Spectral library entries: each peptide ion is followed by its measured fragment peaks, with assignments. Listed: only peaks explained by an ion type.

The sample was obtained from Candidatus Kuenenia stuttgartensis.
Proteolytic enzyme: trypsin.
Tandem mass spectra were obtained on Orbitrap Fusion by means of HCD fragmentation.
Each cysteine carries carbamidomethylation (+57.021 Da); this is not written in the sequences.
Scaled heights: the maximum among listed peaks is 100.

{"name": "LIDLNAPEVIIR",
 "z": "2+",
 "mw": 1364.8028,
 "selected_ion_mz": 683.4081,
 "mz": [726.455, 1139.649, 911.536, 199.182, 342.204, 797.493, 1024.621, 227.177, 343.163, 414.201, 175.120, 201.125, 500.358, 1122.622, 229.120, 894.510, 640.370, 401.289, 427.294, 288.205, 299.173, 228.136, 326.173, 456.248, 363.731, 629.402, 552.306, 709.428, 439.258, 455.289, 1007.596],
 "rel": [100, 94, 77, 55, 49, 46, 27, 19, 10, 10, 9, 9, 8, 8, 8, 6, 5, 5, 4, 4, 4, 4, 4, 4, 3, 3, 3, 3, 3, 2, 2],
 "assignment": ["y6", "y10", "y8", "a2", "b3", "y7", "y9", "b2", "internal DLN", "internal DLNA", "y1", "internal ID-CO", "y4", "y10-NH3", "internal ID", "y8-NH3", "b6", "y3", "a4", "y2", "internal LNA", "internal LN", "internal PEV", "internal IDLN", "y6++", "y5", "b5-NH3", "y6-NH3", "internal PEVI", "b4", "y9-NH3"]}
ID confidence: 0.99

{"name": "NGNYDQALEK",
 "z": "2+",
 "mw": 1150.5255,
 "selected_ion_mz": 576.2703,
 "mz": [866.430, 703.366, 172.073, 147.114, 129.103, 588.339, 276.157, 460.279, 286.116, 389.242, 980.473, 136.076, 269.090, 571.311, 258.146, 130.087, 1037.495, 155.046, 144.078, 315.132],
 "rel": [100, 83, 51, 51, 50, 46, 40, 38, 32, 30, 30, 29, 28, 26, 25, 23, 18, 16, 16, 14],
 "assignment": ["y7", "y6", "b2", "y1", "y1-H2O", "y5", "y2", "y4", "b3", "y3", "y8", "imm Y", "b3-NH3", "y5-NH3", "y2-H2O", "y1-NH3", "y9", "b2-NH3", "a2", "internal DQA"]}
ID confidence: 0.99

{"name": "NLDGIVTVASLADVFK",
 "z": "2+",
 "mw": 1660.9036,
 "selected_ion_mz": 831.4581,
 "mz": [1149.657, 1050.588, 200.141, 400.185, 850.472, 228.136, 949.541, 779.434, 1434.795, 1319.766],
 "rel": [100, 82, 60, 51, 50, 43, 34, 26, 22, 19],
 "assignment": ["y11", "y10", "a2", "b4", "y8", "b2", "y9", "y7", "y14", "y13"]}
ID confidence: 0.99

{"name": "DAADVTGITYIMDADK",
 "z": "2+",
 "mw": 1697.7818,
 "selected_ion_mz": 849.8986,
 "mz": [373.137, 1227.599, 187.072, 956.444, 1126.550, 258.110, 579.247, 159.077, 855.396, 448.206, 692.332, 1069.528, 472.206, 1327.671, 444.211, 333.178, 1326.668, 573.254, 1442.698, 1441.695, 355.127, 262.141, 630.277, 387.190, 187.109, 215.104, 201.125, 316.152, 286.141, 147.114, 357.179, 555.243, 612.266, 378.204],
 "rel": [100, 87, 83, 65, 64, 45, 39, 35, 27, 23, 23, 17, 16, 15, 14, 14, 14, 13, 12, 10, 9, 9, 9, 8, 8, 8, 7, 7, 7, 7, 6, 6, 6, 6],
 "assignment": ["b4", "y11", "b2", "y8", "y10", "b3", "y5", "a2", "y7", "y4", "y6", "y9", "b5", "y12 isotope", "a5", "y3", "y12", "b6", "y13 isotope", "y13", "b4-H2O", "y2", "b7", "internal ADVT", "internal DV-CO", "internal DV", "internal VT", "y3-NH3", "internal ADV", "y1", "internal AADV", "b6-H2O", "b7-H2O", "internal ITY"]}
ID confidence: 0.99

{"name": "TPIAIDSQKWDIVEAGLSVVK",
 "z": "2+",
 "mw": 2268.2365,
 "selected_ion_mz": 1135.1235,
 "mz": [383.231, 1315.732, 1126.625, 432.284, 611.342, 802.471, 312.193, 673.428, 1129.653, 1126.125, 901.540, 602.390, 862.950, 979.536, 496.314, 1014.626, 1443.824, 1255.639, 246.183],
 "rel": [100, 73, 70, 52, 51, 48, 47, 45, 41, 38, 37, 37, 36, 35, 34, 34, 32, 32, 31],
 "assignment": ["b4", "y12", "precursor-NH3++", "y4", "b6", "y8", "b3", "y7", "y11", "precursor-H2O++", "y9", "y6", "b16++", "y18++", "b5", "y10", "y13", "b11", "y2"]}
ID confidence: 0.99